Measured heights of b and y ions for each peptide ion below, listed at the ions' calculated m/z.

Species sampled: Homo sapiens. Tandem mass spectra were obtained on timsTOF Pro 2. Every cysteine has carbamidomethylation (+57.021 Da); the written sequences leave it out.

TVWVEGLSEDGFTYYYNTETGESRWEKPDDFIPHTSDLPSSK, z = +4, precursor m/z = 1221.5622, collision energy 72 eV
321.1768[71] "y3"
387.2027[83] "b3"
418.2296[44] "y4"
486.2711[100] "b4"
534.7697[90] "y10 2+"
615.3137[31] "b5"
646.3406[91] "y6"
672.3351[67] "b6"
733.3727[60] "y7"
785.4192[23] "b7"
971.4792[12] "y9"
1068.5320[12] "y10"
1328.6844[56] "y12"
1910.8483[42] "b16"

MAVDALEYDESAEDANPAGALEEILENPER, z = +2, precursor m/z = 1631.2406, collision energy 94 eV
401.2143[100] "y3"
417.1802[41] "b4"
488.2173[27] "b5"
515.2573[29] "y4"
644.2998[61] "y5"
730.3440[51] "b7"
757.3839[60] "y6"
870.4680[43] "y7"
893.4073[58] "b8"
1008.4343[11] "b9"
1137.4769[37] "b10"
1295.5460[61] "b12"
1537.7856[43] "y14"
1539.6156[26] "b14"
1722.8657[34] "y16"
1724.6956[44] "b16"

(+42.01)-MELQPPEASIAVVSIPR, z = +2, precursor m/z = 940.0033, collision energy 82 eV
174.0583[45] "b1"
272.1717[21] "y2"
303.1009[100] "b2"
385.2558[8] "y3"
416.1850[28] "b3"
472.2878[27] "y4"
571.3562[27] "y5"
641.2963[6] "b5"
670.4246[16] "y6"
741.4617[71] "y7"
854.5458[30] "y8"
867.3917[19] "b7"
938.4288[16] "b8"
941.5778[27] "y9"
1012.6149[16] "y10"
1141.6576[18] "y11"
1238.7103[53] "y12"
1335.7631[61] "y13"
1463.8217[11] "y14"
1576.9058[10] "y15"

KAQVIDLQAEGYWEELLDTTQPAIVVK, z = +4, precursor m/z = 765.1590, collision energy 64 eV
427.2664[27] "b4"
428.2686[82] "y8 2+"
458.3337[35] "y4"
626.4236[66] "y6"
655.3774[100] "b6"
751.8856[48] "b13 2+"
768.4614[21] "b7"
896.5200[32] "b8"
956.5775[54] "y9"
967.5571[37] "b9"
1071.6045[20] "y10"
1153.6212[53] "b11"
1426.8152[10] "y13"
1555.8578[23] "y14"

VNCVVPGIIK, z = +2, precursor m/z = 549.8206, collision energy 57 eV
214.1186[16] "b2"
260.1969[23] "y2"
373.2809[10] "y3"
374.1493[19] "b3"
430.3024[16] "y4"
473.2177[12] "b4"
527.3552[100] "y5"
626.4236[37] "y6"
725.4920[36] "y7"
885.5226[14] "y8"
999.5656[11] "y9"

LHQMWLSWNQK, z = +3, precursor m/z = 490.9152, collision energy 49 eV
251.1503[40] "b2"
379.2088[100] "b3"
510.2493[48] "b4"
575.2936[53] "y4"
662.3256[16] "y5"
696.3286[45] "b5"
775.4097[18] "y6"

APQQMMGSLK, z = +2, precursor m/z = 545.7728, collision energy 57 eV
260.1969[70] "y2"
347.2289[82] "y3"
404.2504[83] "y4"
425.2143[47] "b4"
535.2908[63] "y5"
666.3314[100] "y6"
794.3899[61] "y7"
922.4485[60] "y8"

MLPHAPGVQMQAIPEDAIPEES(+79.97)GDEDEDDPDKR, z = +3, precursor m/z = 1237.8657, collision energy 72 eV
245.1318[17] "b2"
303.2139[100] "y2"
324.1703[13] "b6 2+"
342.1846[21] "b3"
418.2408[14] "y3"
466.2446[25] "b9 2+"
479.2435[28] "b4"
515.2936[72] "y4"
531.7648[19] "b10 2+"
550.2806[82] "b5"
559.7335[7] "y9 2+"
595.7941[12] "b11 2+"
617.2469[24] "y10 2+"
630.3206[33] "y5"
631.3126[32] "b12 2+"
645.7577[24] "y11 2+"
647.3334[37] "b6"
687.8547[7] "b13 2+"
704.3549[17] "b7"
729.2568[26] "y12 2+"
736.3810[29] "b14 2+"
745.3475[12] "y6"
793.7781[3] "y13 2+"
803.4233[21] "b8"
874.3901[25] "y7"
893.9344[17] "b17 2+"
906.8258[43] "y15 2+"
931.4818[27] "b9"
950.4764[26] "b18 2+"
963.3679[12] "y16 2+"
989.4171[17] "y8"
998.8864[23] "y17 2+"
1062.5223[23] "b10"
1063.5240[18] "b20 2+"
1118.4596[17] "y9"
1120.9211[30] "y19 2+"
1128.0454[8] "b21 2+"
1169.4475[26] "y20 2+"
1190.5809[11] "b11"
1211.5446[13] "b22 2+"
1233.4866[11] "y10"
1240.0553[7] "b23 2+"
1261.5082[8] "y22 2+"
1261.6180[21] "b12"
1290.5081[3] "y11"
1374.7020[15] "b13"
1419.6035[10] "b26 2+"
1457.5063[7] "y12"
1533.1320[18] "y27 2+"
1581.6583[17] "y28 2+"
1600.7975[14] "b15"
1705.1917[18] "b31 2+"
1715.5916[18] "y14"
1715.8243[3] "b16"
1812.6444[15] "y15"
1899.9456[15] "b18"
1925.7284[14] "y16"

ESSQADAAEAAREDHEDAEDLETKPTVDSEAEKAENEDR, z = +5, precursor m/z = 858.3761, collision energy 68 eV
217.0819[63] "b2"
290.1459[100] "y2"
367.1592[60] "y6 2+"
419.1885[49] "y3"
431.2067[58] "y7 2+"
432.1725[16] "b4"
503.2096[21] "b5"
531.2465[66] "y9 2+"
533.2314[54] "y4"
594.2680[59] "b12 2+"
639.2839[61] "y11 2+"
662.2740[44] "y5"
689.2737[42] "b7"
696.7973[59] "y12 2+"
733.3111[69] "y6"
746.3315[55] "y13 2+"
796.8553[36] "y14 2+"
845.3818[37] "y15 2+"
849.3535[40] "b16 2+"
861.4061[29] "y7"
889.3534[30] "b9"
909.4292[46] "y16 2+"
942.3856[35] "b18 2+"
959.9531[21] "y17 2+"
960.3905[23] "b10"
990.4487[18] "y8"
1024.4744[48] "y18 2+"
1031.4276[12] "b11"
1061.4858[16] "y9"
1138.5299[38] "y20 2+"
1203.0511[32] "y21 2+"
1238.5697[34] "y22 2+"
1316.5713[14] "b13"
1392.5874[27] "y12"
1491.6558[12] "y13"
1689.7562[53] "y15"
1697.6997[7] "b16"

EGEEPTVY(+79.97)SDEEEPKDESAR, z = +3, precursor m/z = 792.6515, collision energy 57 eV
187.0713[26] "b2"
246.1561[14] "y2"
316.1139[23] "b3"
333.1881[84] "y3"
401.7063[27] "y7 2+"
445.1565[41] "b4"
462.2307[100] "y4"
466.2276[41] "y8 2+"
530.7489[39] "y9 2+"
542.2093[29] "b5"
577.2576[89] "y5"
595.2702[43] "y10 2+"
643.2570[31] "b6"
652.7837[34] "y11 2+"
696.2997[43] "y12 2+"
705.3526[23] "y6"
742.3254[17] "b7"
802.4053[97] "y7"
817.8145[42] "y13 2+"
867.3488[36] "y14 2+"
917.8726[43] "y15 2+"
931.4479[38] "y8"
957.8619[16] "b16 2+"
966.3989[57] "y16 2+"
1022.3832[33] "b17 2+"
1030.9203[26] "y17 2+"
1060.4906[40] "y9"
1189.5331[24] "y10"
1304.5601[38] "y11"
1316.4565[6] "b11"